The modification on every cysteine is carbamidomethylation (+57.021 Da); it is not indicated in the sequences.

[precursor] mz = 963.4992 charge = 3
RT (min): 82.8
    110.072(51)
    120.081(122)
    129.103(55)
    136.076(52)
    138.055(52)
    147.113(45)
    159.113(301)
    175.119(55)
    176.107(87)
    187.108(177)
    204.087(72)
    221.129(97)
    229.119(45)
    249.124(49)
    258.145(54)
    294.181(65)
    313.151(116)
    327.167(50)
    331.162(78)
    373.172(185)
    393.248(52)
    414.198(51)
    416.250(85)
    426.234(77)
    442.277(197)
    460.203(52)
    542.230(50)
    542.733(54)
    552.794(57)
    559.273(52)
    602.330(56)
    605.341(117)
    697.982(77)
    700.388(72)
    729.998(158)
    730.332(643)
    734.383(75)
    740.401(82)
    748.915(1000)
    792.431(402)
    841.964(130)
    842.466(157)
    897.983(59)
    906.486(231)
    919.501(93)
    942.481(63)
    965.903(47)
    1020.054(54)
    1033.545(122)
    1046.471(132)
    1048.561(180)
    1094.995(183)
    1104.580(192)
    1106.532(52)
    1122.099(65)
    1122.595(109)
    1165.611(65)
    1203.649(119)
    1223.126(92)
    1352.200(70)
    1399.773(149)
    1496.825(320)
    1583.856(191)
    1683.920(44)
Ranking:
1. SVSGLDSFGNLEVSPPVVANGKEYPLGR [99%]
Bonds covered: 20 of 27 | Taxon: Homo sapiens
Peak assignments:
y1	175.12
y4	442.28
y5	605.34
y6	734.38
y8	919.50
y9	1033.55
y10	1104.58
y10²⁺	552.79
y11	1203.65
y11²⁺	602.33
y13	1399.77
y13²⁺	700.39
y14	1496.83
y14²⁺	748.92
y15	1583.86
y15²⁺	792.43
y16²⁺	841.96
y17²⁺	906.49
y19²⁺	1020.05
y20²⁺	1048.56
y21²⁺	1122.10
y22²⁺	1165.61
y23²⁺	1223.13
b2	187.11
b4	331.16
b6	559.27
y14-NH3²⁺	740.40
b4-H2O	313.15
b5-H2O	426.23
a2	159.11
LD internal	229.12
KE internal	258.15
PPV internal	294.18
SGLD internal	373.17
PPVV internal	393.25
GNLE internal	414.20
immonium F	120.08
immonium Y	136.08
y16²⁺+i	842.47
y21²⁺+i	1122.60

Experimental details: Sample source (organism): Homo sapiens. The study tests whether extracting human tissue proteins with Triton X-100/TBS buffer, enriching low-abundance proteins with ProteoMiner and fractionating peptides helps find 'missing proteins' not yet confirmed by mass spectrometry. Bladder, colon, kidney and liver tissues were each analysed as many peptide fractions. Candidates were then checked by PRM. Conditions of this sample: material: bladder tissue; method: LC-MS/MS, Q Exactive HF. The peptides come from proteins digested with trypsin. Fragmentation by HCD.